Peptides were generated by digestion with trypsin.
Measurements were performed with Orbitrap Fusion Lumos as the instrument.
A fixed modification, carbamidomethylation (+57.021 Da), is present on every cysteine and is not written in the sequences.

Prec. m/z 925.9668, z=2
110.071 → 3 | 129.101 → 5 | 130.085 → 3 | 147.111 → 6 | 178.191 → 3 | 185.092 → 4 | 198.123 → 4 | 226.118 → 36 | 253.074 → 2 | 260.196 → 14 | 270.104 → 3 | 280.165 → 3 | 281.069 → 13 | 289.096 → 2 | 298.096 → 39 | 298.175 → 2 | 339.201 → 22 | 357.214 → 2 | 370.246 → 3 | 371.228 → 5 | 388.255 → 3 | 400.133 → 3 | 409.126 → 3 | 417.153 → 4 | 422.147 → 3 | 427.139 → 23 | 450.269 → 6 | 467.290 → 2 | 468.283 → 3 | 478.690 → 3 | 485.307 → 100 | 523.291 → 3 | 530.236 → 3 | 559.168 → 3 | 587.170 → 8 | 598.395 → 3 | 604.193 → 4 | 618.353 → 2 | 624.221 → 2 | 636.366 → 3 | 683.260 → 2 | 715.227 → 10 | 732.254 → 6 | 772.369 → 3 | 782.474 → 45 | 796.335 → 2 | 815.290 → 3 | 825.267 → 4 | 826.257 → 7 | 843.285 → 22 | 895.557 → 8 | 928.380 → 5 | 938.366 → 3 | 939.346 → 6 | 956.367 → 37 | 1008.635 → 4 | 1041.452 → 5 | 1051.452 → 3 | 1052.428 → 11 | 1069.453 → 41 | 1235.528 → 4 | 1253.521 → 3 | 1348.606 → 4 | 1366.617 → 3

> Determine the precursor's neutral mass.
Mass (neutral) 1849.919 Da, computed as (m/z − 1.00728) × 2.

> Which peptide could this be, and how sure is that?
CHECQQLLPSIPQLK, probability 0.99

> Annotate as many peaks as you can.
ion	m/z
y4	485.307
y7	782.474
b8	1069.453
b2	298.096
b7	956.367
internal-PQ	226.118
b3	427.139
b6	843.285
internal-IPQ	339.201
y2	260.196
b8-NH3	1052.428
b5	715.227
y8	895.557
b4	587.170
b6-NH3	826.257
b7-NH3	939.346
y1	147.111
a7	928.380
y3-NH3	371.228
a8	1041.452
y1-H2O	129.101
b11-H2O	1348.606
b10-H2O	1235.528
internal-PQ-CO	198.123
y9	1008.635
internal-CQQ	417.153
internal-PS	185.092
b6-H2O	825.267
Imm-H	110.071
a2	270.104
internal-LPS-H2O	280.165
b8-H2O	1051.452
y3-H2O	370.246
y4-NH3	468.283
internal-CQQL	530.236
internal-PSIPQL	636.366
y1-NH3	130.085
b3-H2O	409.126
b10	1253.521
b11	1366.617
b7-H2O	938.366
b7^2	478.690
a6	815.290
y5	598.395
y3	388.255
internal-CQ	289.096
internal-LPS	298.175

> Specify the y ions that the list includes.
y1, y2, y3, y4, y5, y7, y8 and y9.